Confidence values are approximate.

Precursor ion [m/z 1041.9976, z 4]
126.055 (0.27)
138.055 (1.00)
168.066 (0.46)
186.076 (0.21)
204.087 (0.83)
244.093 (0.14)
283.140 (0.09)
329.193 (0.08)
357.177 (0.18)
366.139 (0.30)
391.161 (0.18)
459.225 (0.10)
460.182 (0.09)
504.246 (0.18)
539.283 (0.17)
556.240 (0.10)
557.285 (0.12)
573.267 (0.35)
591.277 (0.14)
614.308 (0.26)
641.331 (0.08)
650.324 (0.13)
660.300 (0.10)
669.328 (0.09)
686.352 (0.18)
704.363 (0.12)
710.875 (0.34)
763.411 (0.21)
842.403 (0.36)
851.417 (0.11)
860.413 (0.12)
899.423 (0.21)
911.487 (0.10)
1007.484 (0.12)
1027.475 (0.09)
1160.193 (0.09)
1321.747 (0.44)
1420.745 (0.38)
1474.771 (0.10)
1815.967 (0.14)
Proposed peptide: no confident match
Neutral mass: 4163.961 Da

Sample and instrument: Sample organism: Homo sapiens. Peptides were generated by digestion with trypsin. Spectra from Orbitrap Fusion Lumos, fragmentation method HCD.